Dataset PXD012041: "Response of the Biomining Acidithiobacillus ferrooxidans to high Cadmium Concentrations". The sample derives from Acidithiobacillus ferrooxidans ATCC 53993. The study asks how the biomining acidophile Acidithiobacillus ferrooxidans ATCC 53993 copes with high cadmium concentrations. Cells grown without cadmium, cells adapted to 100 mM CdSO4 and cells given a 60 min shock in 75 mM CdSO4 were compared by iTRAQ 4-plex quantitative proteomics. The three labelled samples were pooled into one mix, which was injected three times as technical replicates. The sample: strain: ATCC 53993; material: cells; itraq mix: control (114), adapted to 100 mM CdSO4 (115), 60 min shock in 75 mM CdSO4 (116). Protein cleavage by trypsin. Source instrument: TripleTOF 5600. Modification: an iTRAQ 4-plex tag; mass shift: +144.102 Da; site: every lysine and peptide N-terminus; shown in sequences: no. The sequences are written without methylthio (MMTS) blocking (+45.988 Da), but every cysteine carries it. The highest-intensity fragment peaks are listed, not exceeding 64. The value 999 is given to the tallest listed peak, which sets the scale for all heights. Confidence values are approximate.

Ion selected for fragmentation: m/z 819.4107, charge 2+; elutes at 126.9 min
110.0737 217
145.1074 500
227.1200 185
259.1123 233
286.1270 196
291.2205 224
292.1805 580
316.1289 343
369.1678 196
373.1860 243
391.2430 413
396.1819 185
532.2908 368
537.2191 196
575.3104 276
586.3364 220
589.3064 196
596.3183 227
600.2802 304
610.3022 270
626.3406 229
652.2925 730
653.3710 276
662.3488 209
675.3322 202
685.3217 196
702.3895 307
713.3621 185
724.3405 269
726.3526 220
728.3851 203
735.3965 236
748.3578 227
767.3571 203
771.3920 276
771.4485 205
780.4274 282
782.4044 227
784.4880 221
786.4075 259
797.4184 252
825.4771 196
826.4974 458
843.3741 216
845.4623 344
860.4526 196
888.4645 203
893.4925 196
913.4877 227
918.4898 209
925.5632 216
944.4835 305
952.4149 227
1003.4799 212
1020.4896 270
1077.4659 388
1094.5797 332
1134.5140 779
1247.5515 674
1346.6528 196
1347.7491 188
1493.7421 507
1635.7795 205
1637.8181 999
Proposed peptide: FVIGGPVGDCGLTGR
Confidence in the match: 90%
Theoretical neutral mass: 1636.8187 Da
Explained intensity: 22%
Bond coverage: 5 of 14
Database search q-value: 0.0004
Organism: Acidithiobacillus ferrooxidans
Observed mass: 1636.807 Da
Residues whose order the peaks leave open: G5-D9, C10-R15
Explained peaks:
  292.1805 b1
  391.2430 b2
  652.2925 y6
  1077.4659 y11
  1134.5140 y12
  1346.6528 y14
  1637.8181 parent